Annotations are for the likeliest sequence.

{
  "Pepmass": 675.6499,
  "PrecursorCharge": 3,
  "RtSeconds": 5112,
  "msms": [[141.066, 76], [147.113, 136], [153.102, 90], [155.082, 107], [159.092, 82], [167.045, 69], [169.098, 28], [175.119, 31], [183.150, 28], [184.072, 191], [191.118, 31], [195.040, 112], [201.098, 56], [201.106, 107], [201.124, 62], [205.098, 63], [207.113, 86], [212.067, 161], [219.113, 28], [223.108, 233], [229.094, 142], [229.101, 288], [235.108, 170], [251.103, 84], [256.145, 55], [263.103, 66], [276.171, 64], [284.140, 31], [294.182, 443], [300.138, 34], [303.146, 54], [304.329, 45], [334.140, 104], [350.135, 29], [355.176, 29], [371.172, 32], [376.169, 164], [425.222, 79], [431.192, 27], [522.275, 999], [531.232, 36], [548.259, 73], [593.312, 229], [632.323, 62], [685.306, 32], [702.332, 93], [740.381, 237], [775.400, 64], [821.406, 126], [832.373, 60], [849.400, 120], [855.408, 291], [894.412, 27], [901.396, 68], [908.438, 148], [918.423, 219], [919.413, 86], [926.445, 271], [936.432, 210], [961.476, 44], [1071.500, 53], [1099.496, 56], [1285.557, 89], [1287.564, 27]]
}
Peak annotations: 147.11: y1 +K | 294.18: y2 +F | 425.22: y3 +M | 522.28: y4 +P | 593.31: y5 +A | 740.38: y6 +F | 855.41: y7 +D | 926.45: y8 +A | 229.09: b2 +NN | 548.26: b4 +YR | 702.33: b6 +PG | 849.40: b7 +F | 936.43: b8 +S | 1099.50: b9 +Y | 1285.56: b11 +AD | 276.17: y2-H2O | 908.44: y8-H2O | 1071.50: y9-H2O | 212.07: b2-NH3 | 531.23: b4-NH3 | 685.31: b6-NH3 | 832.37: b7-NH3 | 918.42: b8-H2O | 919.41: b8-NH3 | 201.10: a2 | 821.41: a7 | 155.08: int. PG | 169.10: int. AP | 191.12: int. FA-CO | 201.11: int. PM-CO | 205.10: int. GF | 207.11: int. FS-CO | 219.11: int. FA | 223.11: int. SY-CO | 229.10: int. PM | 235.11: int. FS | 251.10: int. SY | 263.10: int. DF | 300.14: int. APM | 334.14: int. ADF | 350.14: int. YAD | 376.17: int. PMF | 431.19: int. DFAP
Best candidate: NNYRPGFSYADFAPMFK
Confidence in the match: 99%
Modifications: none
Theoretical neutral mass: 2023.9251 Da
Mass error: +1.4 ppm
Explained intensity: 83%
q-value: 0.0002
Observed mass: 2023.928 Da

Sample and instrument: Proteolysis: trypsin. The spectra were recorded on Q Exactive.